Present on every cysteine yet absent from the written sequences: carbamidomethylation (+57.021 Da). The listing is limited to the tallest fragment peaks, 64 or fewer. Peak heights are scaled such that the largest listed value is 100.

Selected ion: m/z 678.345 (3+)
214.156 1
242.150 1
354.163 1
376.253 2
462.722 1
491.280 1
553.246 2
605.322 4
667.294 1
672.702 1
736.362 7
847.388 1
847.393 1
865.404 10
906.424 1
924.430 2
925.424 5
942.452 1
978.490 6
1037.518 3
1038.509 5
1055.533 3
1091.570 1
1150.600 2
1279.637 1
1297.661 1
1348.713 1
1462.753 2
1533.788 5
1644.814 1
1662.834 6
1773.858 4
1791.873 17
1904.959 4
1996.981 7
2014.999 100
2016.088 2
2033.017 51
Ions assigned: 376.253 = y3 +TKK; 491.280 = y4 +D; 605.322 = y5 +N; 736.362 = y6 +M; 865.404 = y7 +E; 978.490 = y8 +I; 1091.570 = y9 +L; 1348.713 = y11 +KE; 1462.753 = y12 +N; 1533.788 = y13 +A; 1662.834 = y14 +E; 1791.873 = y15 +E; 1904.959 = y16 +L; 242.150 = b2 +QL; 942.452 = b8; 1055.533 = b9 +L; 1297.661 = b11 +IE; 847.393 = y7-18; 1644.814 = y14-18; 1773.858 = y15-18; 354.163 = b3-17; 925.424 = b8-17; 462.722 = b8-18(2+); 1037.518 = b9-18; 1038.509 = b9-17; 1150.600 = b10-18; 1279.637 = b11-18; 214.156 = a2; 2033.017 = p
ID: QLEEANKELIEMNDTKK - 99%
Modifications: none; Molecular formula: C85H145N23O32S; Theoretical neutral mass: 2032.0147 Da; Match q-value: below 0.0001; Organism: Akkermansia muciniphila; Precursor neutral mass: 2032.013 Da; Order not shown by the fragments: K7-E8, T15-K17

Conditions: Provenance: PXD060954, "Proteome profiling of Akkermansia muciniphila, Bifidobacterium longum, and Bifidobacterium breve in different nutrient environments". Species sampled: Akkermansia muciniphila ATCC BAA-835. Experimental condition: strain: ATCC BAA-835; treatment: monoculture; medium: BHI base medium; material: cell pellet; time: 24 h. Digestion of the proteins employed trypsin. Instrument of acquisition: timsTOF Pro.